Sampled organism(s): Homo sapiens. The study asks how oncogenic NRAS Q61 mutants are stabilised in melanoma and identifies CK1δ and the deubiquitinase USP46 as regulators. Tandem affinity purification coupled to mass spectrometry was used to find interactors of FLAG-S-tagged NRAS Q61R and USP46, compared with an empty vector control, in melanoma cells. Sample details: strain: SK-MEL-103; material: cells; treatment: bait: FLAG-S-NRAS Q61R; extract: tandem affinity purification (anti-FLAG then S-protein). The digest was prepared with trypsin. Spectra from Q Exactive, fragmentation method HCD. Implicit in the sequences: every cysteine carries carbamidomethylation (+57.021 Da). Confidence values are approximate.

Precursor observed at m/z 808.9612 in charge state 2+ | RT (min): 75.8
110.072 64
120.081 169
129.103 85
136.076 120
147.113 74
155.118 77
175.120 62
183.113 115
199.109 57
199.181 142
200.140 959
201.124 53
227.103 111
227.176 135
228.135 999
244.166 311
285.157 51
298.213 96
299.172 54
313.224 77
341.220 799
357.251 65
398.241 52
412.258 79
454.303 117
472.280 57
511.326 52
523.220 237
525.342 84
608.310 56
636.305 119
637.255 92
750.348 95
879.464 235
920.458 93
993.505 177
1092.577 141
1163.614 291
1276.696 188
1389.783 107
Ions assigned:
120.081	immonium F
129.103	y(1)-H2O
136.076	immonium Y
147.113	y(1)
199.181	int IL-CO
200.140	a(2)
227.176	int IL
228.135	b(2)
244.166	y(2)
285.157	int AVN
298.213	int LIA
313.224	a(3)
341.220	b(3)
357.251	y(3)
398.241	int IAVN
454.303	b(4)
472.280	y(4)
523.220	int PYFD
525.342	b(5)
636.305	int PYFDI
879.464	y(7)
993.505	y(8)
1092.577	y(9)
1163.614	y(10)
1276.696	y(11)
1389.783	y(12)
Top hit: NILIAVNPYFDIPK
Conf.: 99%
Alternative assignments: none in contention
PTMs: none; Molecular formula: C78H121N17O20; Backbone bonds with an ion: 10 of 13